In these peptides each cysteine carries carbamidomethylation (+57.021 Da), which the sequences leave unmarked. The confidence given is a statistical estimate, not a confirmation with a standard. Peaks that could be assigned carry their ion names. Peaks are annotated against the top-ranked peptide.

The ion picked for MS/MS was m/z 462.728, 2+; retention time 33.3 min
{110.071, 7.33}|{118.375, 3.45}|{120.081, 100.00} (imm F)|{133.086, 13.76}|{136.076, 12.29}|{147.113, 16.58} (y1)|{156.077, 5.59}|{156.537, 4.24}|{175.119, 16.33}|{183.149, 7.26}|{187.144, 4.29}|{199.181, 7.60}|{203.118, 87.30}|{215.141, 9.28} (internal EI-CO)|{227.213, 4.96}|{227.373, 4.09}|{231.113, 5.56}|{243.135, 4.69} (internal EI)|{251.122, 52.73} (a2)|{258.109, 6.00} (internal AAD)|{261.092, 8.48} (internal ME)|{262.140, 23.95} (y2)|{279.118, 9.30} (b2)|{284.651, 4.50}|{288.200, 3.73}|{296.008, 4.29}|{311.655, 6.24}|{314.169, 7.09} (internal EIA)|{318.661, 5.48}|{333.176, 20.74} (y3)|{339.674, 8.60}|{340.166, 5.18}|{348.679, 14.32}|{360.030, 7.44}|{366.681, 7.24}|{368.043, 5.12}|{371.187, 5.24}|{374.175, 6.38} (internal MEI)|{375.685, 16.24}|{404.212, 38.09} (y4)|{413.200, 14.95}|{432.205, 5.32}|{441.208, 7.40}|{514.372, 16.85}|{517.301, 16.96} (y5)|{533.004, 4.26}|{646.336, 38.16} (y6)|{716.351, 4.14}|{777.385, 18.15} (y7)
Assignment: FMEIAADK [99%]
Chemical formula: C41H65N9O13S | Monoisotopic mass: 923.4423 Da | Cleavages seen: 7 of 7 | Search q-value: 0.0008 | Protein match: CMP-N-acetylneuraminate-beta-galactosamide-alpha-2,3-sialyltransferase 4 (ST3GAL4, Q11206) | Taxon: Homo sapiens | Observed mass: 923.441 Da | Cleavage: one end was not made by the enzyme | Stretches of unproven order: none

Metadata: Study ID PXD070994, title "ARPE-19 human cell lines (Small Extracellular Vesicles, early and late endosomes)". In terms of species, the sample is from Homo sapiens. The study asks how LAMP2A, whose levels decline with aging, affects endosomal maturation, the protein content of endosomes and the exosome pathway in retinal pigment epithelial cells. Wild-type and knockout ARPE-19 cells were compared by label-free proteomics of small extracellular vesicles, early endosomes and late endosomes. Recorded for this sample: strain: ARPE-19; material: late endosomes; genotype: wild type. Protein digestion was performed with trypsin. Tandem mass spectra were obtained on Q Exactive HF.